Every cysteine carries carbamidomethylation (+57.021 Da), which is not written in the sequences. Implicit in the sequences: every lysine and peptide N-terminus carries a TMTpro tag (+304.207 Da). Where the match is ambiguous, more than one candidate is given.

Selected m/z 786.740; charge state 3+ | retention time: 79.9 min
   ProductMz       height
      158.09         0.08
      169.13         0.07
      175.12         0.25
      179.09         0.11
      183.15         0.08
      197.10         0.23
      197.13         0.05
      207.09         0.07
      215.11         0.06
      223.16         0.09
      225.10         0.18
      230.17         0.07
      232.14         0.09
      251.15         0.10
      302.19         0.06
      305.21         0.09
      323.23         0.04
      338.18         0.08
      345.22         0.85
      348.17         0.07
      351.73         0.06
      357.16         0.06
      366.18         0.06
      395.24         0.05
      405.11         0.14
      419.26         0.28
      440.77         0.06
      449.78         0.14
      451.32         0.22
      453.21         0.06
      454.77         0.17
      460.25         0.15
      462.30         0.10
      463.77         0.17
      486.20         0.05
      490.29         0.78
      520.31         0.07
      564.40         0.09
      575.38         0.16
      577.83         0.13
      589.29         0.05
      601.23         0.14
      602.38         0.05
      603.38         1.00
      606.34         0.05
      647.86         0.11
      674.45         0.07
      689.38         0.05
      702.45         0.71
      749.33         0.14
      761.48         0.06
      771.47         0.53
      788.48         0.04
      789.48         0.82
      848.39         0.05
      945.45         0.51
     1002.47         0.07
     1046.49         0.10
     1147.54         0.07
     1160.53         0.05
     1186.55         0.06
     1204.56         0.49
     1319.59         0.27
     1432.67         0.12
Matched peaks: 175.12 -> y(1)+ +R | 232.14 -> y(2)+ +G | 345.22 -> y(3)+ +I | 460.25 -> y(4)+ +D | 589.29 -> y(5)+ +E | 749.33 -> y(6)+ +C | 848.39 -> y(7)+ +V | 945.45 -> y(8)+ +P | 1046.49 -> y(9)+ +T | 1147.54 -> y(10)+ +T | 1204.56 -> y(11)+ +G | 1319.59 -> y(12)+ +D | 1432.67 -> y(13)+ +L | 419.26 -> b(1)+ +N | 490.29 -> b(2)+ +A | 603.38 -> b(3)+ +L | 702.45 -> b(4)+ +V | 789.48 -> b(5)+ +S | 463.77 -> b(6)++ +H | 520.31 -> b(7)++ +L | 577.83 -> b(8)++ +D | 606.34 -> b(9)++ +G | 158.09 -> y(1)-NH3+ | 215.11 -> y(2)-NH3+ | 1186.55 -> y(11)-H2O+ | 771.47 -> b(5)-H2O+ | 454.77 -> b(6)-H2O++ | 647.86 -> b(10)-H2O++ | 462.30 -> a(2)+ | 575.38 -> a(3)+ | 674.45 -> a(4)+ | 761.48 -> a(5)+ | 169.13 -> internal PV-CO | 197.10 -> internal SH-CO | 197.13 -> internal PV | 207.09 -> internal SH-H2O | 223.16 -> internal HL-CO | 225.10 -> internal SH | 251.15 -> internal HL | 338.18 -> internal SHL | 357.16 -> internal PVC | 366.18 -> internal HLD | 405.11 -> internal CED | 453.21 -> internal SHLD | 486.20 -> internal PVCE | 601.23 -> internal PVCED | 305.21 -> whole tag
Peptide: NALVSHLDGTTPVCEDIGR
Confidence: high, 99%
Modified residues: only the fixed ones; Monoisotopic mass: 2357.1970 Da; Share of listed intensity explained: 88%; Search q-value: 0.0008; From protein: Cytochrome b-c1 complex subunit 1, mitochondrial (Uqcrc1, Q9CZ13); Position in protein: 397-415; Precursor neutral mass: 2357.198 Da

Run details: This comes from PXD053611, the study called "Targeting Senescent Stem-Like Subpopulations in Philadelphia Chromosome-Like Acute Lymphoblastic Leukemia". Source species: Mus musculus. The sample: run type: fraction series; material: leukemia cells from xenograft; health: CRLF2-rearranged Ph-like B-cell acute lymphoblastic leukemia; treatment: ruxolitinib in vivo; extract: TiO2 phosphopeptide enrichment; mixed channels: ruxolitinib 0, 3, 7, 28, 56 days in two xenograft models; fraction: 14. The digest was prepared with trypsin. Mass spectrometer: Q Exactive HF. Fragmentation method: HCD.